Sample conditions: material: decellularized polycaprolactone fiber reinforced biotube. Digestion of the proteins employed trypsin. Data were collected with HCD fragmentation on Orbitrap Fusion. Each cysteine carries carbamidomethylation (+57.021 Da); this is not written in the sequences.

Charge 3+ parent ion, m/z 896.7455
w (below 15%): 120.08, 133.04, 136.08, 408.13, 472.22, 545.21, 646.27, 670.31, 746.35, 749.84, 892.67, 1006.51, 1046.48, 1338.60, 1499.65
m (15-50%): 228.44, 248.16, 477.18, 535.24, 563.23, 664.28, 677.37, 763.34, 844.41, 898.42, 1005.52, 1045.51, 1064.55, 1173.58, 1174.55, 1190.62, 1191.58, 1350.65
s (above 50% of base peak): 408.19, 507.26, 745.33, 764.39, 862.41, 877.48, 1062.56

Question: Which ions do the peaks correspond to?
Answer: y2+ +TK = 248.16 | y3+ +C = 408.19 | y4+ +V = 507.26 | y6+ +GI = 677.37 | y7+ +S = 764.39 | y8+ +L = 877.48 | y10+ +GQ = 1062.56 | y11+ +Q = 1190.62 | y12+ +C = 1350.65 | b5+ = 563.23 | b6+ +T = 664.28 | b7+ +V = 763.34 | b8+ +V = 862.41 | y11-NH3+ = 1173.58 | b5-H2O+ = 545.21 | b6-H2O+ = 646.27 | b7-H2O+ = 745.33 | b8-H2O+ = 844.41 | int(SNQM(+15.99)) = 477.18 | imm F = 120.08 | imm C(cam) = 133.04

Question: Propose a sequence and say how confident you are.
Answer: TGPCFTVVSNQM(+15.99)CQGQLSGIVCTK
Certainty: 0.99

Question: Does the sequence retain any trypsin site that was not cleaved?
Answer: No missed cleavages.

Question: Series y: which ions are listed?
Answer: y2, y3, y4, y6, y7, y8, y10, y11 and y12.